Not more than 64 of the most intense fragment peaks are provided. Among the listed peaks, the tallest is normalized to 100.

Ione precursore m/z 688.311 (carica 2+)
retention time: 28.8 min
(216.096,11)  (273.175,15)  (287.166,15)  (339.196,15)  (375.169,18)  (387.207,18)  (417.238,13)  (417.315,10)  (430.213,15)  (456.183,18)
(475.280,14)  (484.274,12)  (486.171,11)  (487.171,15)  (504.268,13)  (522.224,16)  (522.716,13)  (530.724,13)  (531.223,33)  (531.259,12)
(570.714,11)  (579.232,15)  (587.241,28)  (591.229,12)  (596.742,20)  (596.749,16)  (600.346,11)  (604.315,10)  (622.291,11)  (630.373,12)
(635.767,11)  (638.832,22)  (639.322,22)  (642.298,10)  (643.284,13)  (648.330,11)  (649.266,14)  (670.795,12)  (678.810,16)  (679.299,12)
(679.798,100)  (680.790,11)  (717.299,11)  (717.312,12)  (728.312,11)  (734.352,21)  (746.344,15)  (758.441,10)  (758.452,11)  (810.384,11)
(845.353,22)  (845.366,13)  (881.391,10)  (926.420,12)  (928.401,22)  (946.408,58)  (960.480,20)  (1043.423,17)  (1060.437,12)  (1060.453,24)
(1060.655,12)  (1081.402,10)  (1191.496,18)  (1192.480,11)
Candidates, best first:
* ALMNTQY(ph)GLER | near certain, 99%
Chemical formula: C55H91N16O21PS | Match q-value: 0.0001 | Source protein: Protein diaphanous homolog 3 (DIAPH3, Q9NSV4) | Residues: 252-262
Peak annotations: 679.798 is prec-NH3^2+, 946.408 is y7, 587.241 is y9-H2O^2+, 1060.453 is y8, 845.353 is y6, 639.322 is prec-H3PO4^2+, 928.401 is y7-H2O, 1191.496 is y9, 1043.423 is y8-NH3, 430.213 is b4, 417.238 is y3, 530.724 is y8^2+, 679.299 is prec-H2O^2+, 531.259 is b5, 717.299 is y5, 642.298 is b6-NH3

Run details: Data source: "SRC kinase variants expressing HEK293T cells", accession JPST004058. Material from Homo sapiens was analysed. Conditions of this sample: strain: HEK293T; material: cell lysate; extract: TiO2 phosphopeptide enrichment. Digestion protease: trypsin.